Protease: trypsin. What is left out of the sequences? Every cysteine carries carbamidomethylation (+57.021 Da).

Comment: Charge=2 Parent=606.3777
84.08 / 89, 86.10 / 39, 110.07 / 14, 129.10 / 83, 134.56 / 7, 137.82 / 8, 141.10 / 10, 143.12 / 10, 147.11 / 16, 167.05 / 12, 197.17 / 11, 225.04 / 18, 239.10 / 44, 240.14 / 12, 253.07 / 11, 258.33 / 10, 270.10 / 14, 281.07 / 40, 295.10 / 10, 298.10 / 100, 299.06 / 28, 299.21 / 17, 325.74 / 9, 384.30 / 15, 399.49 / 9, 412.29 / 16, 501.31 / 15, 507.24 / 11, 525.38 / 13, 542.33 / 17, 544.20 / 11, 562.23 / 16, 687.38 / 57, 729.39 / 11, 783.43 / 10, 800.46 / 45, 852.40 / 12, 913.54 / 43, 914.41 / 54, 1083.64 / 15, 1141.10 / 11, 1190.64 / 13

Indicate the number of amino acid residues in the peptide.
It has 11 residues.

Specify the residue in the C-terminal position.
Lysine, K.

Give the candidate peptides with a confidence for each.
1. KGILIGETRPK - 0.99

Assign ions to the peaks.
y1 at 147.11; y4 at 501.31; y6 at 687.38; y7 at 800.46; y8 at 913.54; y10 at 1083.64; y10^2 at 542.33; b3 at 299.21; b4 at 412.29; b5 at 525.38; y1-18 at 129.10; y7-17 at 783.43; a4 at 384.30; imm K-17 at 84.08; imm L/I at 86.10

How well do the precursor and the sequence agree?
The deviation from the calculated m/z of 606.3772 is +0.9 ppm.

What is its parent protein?
Polymer-forming cytoskeletal protein (HG562_07805, A0AAE7P5L3, Helicobacter pylori), residues 107 to 117 (other genes whose proteins hold it: 23).

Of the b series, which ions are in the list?
b3, b4 and b5.

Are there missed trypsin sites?
The missed-cleavage count is 1, with no cut after K1.